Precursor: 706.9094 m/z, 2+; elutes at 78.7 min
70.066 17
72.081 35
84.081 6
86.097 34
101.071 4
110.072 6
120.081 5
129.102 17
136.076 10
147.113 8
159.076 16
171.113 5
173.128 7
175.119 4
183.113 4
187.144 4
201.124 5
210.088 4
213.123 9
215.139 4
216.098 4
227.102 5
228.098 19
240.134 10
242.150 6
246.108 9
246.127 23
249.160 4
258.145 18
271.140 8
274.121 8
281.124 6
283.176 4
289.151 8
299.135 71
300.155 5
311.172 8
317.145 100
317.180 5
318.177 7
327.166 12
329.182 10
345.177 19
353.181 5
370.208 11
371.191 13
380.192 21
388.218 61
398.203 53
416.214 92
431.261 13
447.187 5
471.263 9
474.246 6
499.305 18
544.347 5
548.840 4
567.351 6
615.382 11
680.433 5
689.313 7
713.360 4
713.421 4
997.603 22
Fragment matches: 147.113 (y1); 318.177 (y3); 431.261 (y4); 544.347 (y5); 615.382 (y6); 997.603 (y10); 499.305 (y10²⁺); 548.840 (y11²⁺); 159.076 (b2); 246.108 (b3); 317.145 (b4); 416.214 (b5); 129.102 (y1-H2O); 228.098 (b3-H2O); 299.135 (b4-H2O); 398.203 (b5-H2O); 289.151 (a4); 388.218 (a5); 171.113 (AV internal); 187.144 (TI-CO internal); 215.139 (TI internal); 240.134 (SAV-H2O internal); 258.145 (SAV internal); 345.177 (SSAV internal); 567.351 (PATIAI internal); 70.066 (immonium P); 72.081 (immonium V); 84.081 (immonium K-NH3); 86.097 (immonium L/I)
Peptide: ASSAVPATIAIINGK (prob. 99%)
Mods: none | Molecular formula: C62H109N17O20 | Calculated monoisotopic mass: 1411.8035 Da | Precursor error: +0.5 ppm | Share of listed intensity explained: 73% | Bonds covered: 9 of 14 | Precursor neutral mass: 1411.804 Da | Residues whose order the peaks leave open: A1-S2, P6-I9, N13-G14

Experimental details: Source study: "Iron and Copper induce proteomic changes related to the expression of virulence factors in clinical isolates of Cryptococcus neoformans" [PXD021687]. Material from Cryptococcus neoformans VNI was analysed. Recorded for this sample: strain: clinical isolate 2807 (VNI); material: cytoplasmic protein extract of yeast cells; medium: minimal medium. The protease here was trypsin. The spectra were recorded on Q Exactive HF.